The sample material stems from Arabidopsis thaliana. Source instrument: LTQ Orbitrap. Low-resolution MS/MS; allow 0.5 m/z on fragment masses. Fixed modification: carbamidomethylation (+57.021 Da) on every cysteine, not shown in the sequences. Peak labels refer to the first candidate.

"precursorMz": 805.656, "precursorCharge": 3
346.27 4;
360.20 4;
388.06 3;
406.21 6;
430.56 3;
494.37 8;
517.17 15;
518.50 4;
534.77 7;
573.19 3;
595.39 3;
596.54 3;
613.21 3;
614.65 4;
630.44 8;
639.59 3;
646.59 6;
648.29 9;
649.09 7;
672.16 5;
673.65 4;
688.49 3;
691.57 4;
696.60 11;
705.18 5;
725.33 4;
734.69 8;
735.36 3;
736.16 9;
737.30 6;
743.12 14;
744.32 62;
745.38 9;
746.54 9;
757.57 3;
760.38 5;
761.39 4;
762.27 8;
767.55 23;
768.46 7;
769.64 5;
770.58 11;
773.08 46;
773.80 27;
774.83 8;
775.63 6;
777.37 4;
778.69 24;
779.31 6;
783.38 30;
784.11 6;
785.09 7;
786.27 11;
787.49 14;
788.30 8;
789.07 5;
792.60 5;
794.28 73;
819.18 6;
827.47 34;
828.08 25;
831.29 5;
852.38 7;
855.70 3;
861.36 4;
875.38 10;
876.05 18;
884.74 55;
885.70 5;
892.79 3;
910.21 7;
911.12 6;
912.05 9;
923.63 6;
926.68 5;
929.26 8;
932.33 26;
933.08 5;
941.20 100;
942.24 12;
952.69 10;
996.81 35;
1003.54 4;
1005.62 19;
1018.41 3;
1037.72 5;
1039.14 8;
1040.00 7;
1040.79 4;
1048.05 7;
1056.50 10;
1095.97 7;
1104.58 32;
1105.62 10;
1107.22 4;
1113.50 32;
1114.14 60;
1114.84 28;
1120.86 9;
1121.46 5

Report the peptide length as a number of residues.
Length: 21 residues.

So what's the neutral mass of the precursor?
Mass (neutral) 2413.946 Da, computed as (m/z − 1.00728) × 3.

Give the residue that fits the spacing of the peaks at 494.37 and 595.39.
For a gap of 101.02, the match is threonine (T), with residue mass 101.05.

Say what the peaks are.
- y4, 494.37
- y5, 595.39
- y15²⁺, 827.47
- y16²⁺, 884.74
- y17²⁺, 941.20
- y18²⁺, 1005.62
- y20²⁺, 1113.50
- b5, 648.29
- b6, 762.27
- b7, 929.26
- b20²⁺, 1120.86
- b4-H2O, 517.17
- b7-H3PO4, 831.29
- b13-H3PO4²⁺, 725.33
- y6 or b12-H3PO4²⁺, 696.60
- y14²⁺ or b6-H2O, 744.32
- precursor-H3PO4³⁺, 773.08

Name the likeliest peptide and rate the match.
(ac)-M(ox)DTELNS(ph)PPHDDGGDTTTAFR
Certainty: firm

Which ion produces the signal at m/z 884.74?
You are looking at y16²⁺ at m/z 884.74, which corresponds to the last 16 residues (NSPPHDDGGDTTTAFR), charge 2+.

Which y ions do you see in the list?
y4, y5, y15, y16, y17, y18 and y20.